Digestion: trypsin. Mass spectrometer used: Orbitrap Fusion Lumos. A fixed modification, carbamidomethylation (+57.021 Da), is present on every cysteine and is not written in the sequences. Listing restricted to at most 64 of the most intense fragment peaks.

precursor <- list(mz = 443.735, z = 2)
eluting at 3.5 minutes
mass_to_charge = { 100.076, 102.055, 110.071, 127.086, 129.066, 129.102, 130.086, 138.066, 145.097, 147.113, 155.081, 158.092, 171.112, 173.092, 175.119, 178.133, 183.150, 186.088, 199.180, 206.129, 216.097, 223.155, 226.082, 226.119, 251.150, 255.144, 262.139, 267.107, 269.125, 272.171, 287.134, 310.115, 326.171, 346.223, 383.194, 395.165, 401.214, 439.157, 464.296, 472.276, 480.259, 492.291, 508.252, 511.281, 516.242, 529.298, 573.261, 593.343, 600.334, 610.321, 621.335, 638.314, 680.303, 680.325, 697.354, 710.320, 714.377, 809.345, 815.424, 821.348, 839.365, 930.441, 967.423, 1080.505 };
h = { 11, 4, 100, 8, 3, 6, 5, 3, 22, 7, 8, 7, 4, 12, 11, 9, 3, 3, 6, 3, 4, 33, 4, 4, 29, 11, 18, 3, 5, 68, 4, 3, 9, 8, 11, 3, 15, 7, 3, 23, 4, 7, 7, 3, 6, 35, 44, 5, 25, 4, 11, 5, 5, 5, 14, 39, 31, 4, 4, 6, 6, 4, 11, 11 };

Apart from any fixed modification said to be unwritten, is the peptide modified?
The answer is no.

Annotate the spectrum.
mz,ion
147.113,y1
262.139,y2
472.276,y4
529.298,y5
600.334,y6
714.377,y7
815.424,y8
173.092,b2
287.134,b3
129.102,y1-H2O
130.086,y1-NH3
697.354,y7-NH3
155.081,b2-H2O
269.125,b3-H2O
145.097,a2
226.119,internal-AGP
326.171,internal-PLD
383.194,internal-GPLD

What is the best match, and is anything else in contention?
ATNAGPLDK
Estimated confidence: confident, 99%
Close rivals: none found

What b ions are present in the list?
b2 and b3.

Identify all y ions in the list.
y1, y2, y4, y5, y6, y7 and y8.